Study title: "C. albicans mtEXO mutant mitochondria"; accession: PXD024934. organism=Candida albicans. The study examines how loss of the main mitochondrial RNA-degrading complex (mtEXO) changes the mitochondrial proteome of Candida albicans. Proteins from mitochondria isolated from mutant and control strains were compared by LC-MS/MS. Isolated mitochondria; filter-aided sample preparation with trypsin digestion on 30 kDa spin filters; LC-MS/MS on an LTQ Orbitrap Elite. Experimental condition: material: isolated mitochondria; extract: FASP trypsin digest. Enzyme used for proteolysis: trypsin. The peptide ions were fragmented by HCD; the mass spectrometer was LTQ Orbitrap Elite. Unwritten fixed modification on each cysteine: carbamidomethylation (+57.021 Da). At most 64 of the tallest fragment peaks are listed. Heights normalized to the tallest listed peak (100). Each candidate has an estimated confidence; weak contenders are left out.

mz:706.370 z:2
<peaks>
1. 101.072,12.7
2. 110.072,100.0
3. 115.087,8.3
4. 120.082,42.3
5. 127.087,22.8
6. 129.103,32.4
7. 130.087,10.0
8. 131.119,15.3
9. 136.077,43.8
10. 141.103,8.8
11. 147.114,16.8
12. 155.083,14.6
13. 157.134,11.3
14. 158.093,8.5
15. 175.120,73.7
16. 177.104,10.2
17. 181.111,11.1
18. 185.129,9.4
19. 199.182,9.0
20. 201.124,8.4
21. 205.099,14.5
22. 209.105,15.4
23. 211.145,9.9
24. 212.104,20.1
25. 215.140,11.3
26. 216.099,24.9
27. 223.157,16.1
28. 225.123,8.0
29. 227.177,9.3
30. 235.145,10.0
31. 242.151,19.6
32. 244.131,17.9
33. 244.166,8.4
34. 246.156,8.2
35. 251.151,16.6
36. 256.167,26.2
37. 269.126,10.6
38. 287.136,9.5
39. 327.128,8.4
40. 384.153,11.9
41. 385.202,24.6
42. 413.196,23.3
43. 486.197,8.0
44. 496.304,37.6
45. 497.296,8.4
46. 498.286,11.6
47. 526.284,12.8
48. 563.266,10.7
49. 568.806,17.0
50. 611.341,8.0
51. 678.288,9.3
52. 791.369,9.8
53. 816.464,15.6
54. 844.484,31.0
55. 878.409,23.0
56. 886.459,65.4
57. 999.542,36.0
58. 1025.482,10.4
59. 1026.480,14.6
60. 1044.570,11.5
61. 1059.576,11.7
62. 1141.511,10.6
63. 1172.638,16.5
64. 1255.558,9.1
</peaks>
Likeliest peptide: GFAHLGAFDHIAR - firm
Chemical formula: C65H94N20O16 | Explained intensity: 43% | Backbone bonds with an ion: 7 of 12 | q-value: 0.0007 | Precursor neutral mass: 1410.725 Da | Peptide ends: one end was not made by the enzyme
Ions assigned: immonium H at 110.072 | immonium F at 120.082 | y1-NH3 at 158.093 | y1 at 175.120 | a2 at 177.104 | b2 at 205.099 | internal-LGA at 242.151 | y2 at 246.156 | a4 at 385.202 | b4 at 413.196 | y4 at 496.304 | a5 at 498.286 | b5 at 526.284 | y10 2+ at 568.806 | y8 at 886.459 | y9 at 999.542